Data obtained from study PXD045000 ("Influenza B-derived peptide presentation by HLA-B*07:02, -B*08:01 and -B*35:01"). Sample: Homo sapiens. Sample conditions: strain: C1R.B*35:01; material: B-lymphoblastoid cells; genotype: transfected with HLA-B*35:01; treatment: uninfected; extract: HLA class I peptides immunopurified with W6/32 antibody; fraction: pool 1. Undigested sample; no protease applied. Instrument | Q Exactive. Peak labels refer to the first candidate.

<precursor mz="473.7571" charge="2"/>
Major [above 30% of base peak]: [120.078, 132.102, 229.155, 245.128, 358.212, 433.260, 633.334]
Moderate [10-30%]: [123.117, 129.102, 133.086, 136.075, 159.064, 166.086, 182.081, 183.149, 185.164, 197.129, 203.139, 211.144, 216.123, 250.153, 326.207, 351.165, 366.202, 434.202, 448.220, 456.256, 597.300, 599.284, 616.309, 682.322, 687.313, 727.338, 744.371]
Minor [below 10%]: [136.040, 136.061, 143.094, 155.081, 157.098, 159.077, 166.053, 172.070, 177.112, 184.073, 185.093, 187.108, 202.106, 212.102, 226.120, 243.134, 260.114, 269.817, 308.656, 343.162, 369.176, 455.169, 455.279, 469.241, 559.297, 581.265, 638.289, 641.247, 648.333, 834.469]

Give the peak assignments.
132.102 -> y1; 203.139 -> y2; 245.128 -> b2; 358.212 -> b3; 616.309 -> b6; 744.371 -> b7; 599.284 -> b6-NH3; 727.338 -> b7-NH3; 469.241 -> PLSNG internal; 597.300 -> PLSNGQ internal

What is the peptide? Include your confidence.
FPLSNGQAL
How sure: very strong, 99%